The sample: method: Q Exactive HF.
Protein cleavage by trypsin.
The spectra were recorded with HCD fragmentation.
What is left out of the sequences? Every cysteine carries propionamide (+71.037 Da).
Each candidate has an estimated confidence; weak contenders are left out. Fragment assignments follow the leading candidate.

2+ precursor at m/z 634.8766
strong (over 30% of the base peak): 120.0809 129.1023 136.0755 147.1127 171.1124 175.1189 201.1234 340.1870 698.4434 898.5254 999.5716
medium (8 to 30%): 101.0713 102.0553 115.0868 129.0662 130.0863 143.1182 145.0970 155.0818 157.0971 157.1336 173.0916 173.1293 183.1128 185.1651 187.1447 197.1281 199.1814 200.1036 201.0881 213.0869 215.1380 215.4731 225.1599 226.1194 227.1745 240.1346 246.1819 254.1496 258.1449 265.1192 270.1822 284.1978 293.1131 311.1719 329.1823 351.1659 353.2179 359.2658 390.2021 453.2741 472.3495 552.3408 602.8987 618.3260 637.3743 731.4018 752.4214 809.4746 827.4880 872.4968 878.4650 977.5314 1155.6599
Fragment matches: 147.1127 (y1+ +K) | 246.1819 (y2+ +V) | 359.2658 (y3+ +L) | 472.3495 (y4+ +L) | 698.4434 (y6+ +PE) | 827.4880 (y7+ +E) | 898.5254 (y8+ +A) | 999.5716 (y9+ +T) | 1155.6599 (y11+ +GV) | 171.1124 (b2+ +IG) | 270.1822 (b3+ +V) | 129.1023 (y1-H2O+) | 130.0863 (y1-NH3+) | 809.4746 (y7-H2O+) | 353.2179 (b4-H2O+) | 143.1182 (a2+) | 240.1346 (int GVT-H2O) | 258.1449 (int GVT) | 329.1823 (int GVTA) | 340.1870 (int PEL) | 453.2741 (int PELL) | 552.3408 (int PELLV) | 102.0553 (Imm-E)
Top hit: IGVTAEPELLVK
Reliability: firm, 99%
Modified residues: none | Explained intensity: 50% | Backbone bonds with an ion: 10 of 11 | Residues whose order the peaks leave open: P7-E8